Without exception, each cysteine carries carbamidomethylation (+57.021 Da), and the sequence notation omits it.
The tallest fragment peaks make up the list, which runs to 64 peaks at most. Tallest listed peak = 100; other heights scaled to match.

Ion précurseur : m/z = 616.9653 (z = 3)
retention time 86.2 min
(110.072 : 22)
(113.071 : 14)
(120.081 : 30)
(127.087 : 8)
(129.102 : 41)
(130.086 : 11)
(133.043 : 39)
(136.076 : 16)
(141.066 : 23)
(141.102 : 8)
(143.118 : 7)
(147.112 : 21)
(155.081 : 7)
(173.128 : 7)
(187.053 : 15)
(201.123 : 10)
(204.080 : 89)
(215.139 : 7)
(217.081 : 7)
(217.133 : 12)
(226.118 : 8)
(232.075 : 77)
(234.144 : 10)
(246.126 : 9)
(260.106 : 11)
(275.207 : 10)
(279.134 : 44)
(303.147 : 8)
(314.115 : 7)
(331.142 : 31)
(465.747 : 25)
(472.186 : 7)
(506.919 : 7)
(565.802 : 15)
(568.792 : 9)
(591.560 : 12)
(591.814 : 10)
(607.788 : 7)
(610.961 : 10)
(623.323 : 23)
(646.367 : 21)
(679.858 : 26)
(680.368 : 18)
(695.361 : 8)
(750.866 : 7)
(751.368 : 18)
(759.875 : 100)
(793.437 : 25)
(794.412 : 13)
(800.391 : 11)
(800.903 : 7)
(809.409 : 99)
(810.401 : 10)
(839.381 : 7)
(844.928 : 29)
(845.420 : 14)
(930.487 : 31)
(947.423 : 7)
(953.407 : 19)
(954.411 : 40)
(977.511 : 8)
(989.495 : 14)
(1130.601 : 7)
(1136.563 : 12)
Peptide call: CAVCLDTVHFGRQASK (0.99)
Chemical formula: C77H125N25O24S2
Error: -1.6 ppm
Explained intensity: 65%
Bond coverage: 10 of 15
Measured neutral mass: 1847.874 Da
Peak identities: 759.875 (y13++) | 809.409 (y14++) | 204.080 (a2+) | 232.075 (b2+) | 129.102 (y1-H2O+) | 133.043 (a1+) | 331.142 (b3+) | 930.487 (y8+) | 120.081 (imm(F)) | 844.928 (y15++) | 679.858 (y12++) | 465.747 (y8++) | 623.323 (y11++) | 110.072 (imm(H)) | 147.112 (y1+) | 646.367 (y6+) | 751.368 (y13-NH3++) | 565.802 (y10++) | 260.106 (internal VC) | 130.086 (y1-NH3+) | 610.961 (prec-H2O+++) | 201.123 (internal TV) | 234.144 (y2+) | 303.147 (a3+) | 1130.601 (y10+) | 173.128 (internal TV-CO) | 506.919 (y13+++) | 750.866 (y13-H2O++) | 217.081 (internal DT) | 800.903 (y14-NH3++)

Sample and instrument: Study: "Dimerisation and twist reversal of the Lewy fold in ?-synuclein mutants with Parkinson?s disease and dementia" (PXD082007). The sample originates from Homo sapiens. The sample: material: brain; extract: sarkosyl-insoluble fraction; method: label-free LC-MS/MS, Q Exactive Plus. Protease used: trypsin. Dissociation method: HCD.